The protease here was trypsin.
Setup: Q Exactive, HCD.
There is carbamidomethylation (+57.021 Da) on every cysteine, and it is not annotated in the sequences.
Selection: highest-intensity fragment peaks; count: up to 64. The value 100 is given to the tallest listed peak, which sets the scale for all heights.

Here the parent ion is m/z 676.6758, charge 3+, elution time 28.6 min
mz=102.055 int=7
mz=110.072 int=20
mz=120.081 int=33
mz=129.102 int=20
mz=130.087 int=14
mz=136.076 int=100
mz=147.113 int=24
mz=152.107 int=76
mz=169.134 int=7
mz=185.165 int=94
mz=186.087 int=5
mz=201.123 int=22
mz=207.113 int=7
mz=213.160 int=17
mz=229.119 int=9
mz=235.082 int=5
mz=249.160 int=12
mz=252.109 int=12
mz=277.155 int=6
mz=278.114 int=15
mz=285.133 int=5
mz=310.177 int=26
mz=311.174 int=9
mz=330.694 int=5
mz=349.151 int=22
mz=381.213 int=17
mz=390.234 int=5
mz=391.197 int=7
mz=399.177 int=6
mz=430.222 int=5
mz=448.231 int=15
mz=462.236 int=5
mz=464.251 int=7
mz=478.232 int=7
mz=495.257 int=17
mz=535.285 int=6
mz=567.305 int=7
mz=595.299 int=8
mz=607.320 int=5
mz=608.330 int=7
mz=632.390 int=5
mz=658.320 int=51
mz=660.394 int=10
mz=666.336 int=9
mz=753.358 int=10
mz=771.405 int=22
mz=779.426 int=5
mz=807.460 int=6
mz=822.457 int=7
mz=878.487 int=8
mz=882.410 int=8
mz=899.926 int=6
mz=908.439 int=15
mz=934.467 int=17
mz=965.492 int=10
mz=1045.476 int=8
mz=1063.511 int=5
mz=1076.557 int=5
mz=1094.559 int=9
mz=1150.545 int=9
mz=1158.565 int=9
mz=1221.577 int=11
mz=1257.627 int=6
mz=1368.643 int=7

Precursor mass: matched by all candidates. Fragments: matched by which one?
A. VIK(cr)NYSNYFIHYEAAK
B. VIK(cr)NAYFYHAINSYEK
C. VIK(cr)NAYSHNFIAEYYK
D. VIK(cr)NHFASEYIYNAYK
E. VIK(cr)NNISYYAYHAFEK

Option: D; peptide: VIK(cr)NHFASEYIYNAYK. The b and y ions that match come to 4 for A, 4 for B, 5 for C, 18 for D and 4 for E.

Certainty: 0.90
Ions assigned:
mz,ion
136.08,immonium Y
185.17,a2+
658.32,y5+
120.08,immonium F
310.18,y2+
147.11,y1+
771.41,y6+
349.15,int YNA
110.07,immonium H
129.10,y1-H2O+
495.26,y4+
213.16,b2+
381.21,y3+
934.47,y7+
908.44,y14++
278.11,int YN
448.23,int K(cr)NH
130.09,y1-NH3+
252.11,int NH
249.16,int YI-CO
1221.58,y10+
753.36,y12++
1150.55,y9+
1094.56,b9+
311.17,int K(cr)N
595.30,int K(cr)NHF
878.49,b7+
1368.64,y11+
478.23,y4-NH3+
391.20,int IYN
102.06,immonium E
277.16,int YI
399.18,int NHF
899.93,y14-NH3++
1257.63,b10+
330.69,b5++
462.24,int IYNA
285.13,int HF
1076.56,b9-H2O+
1063.51,y8+
186.09,int NA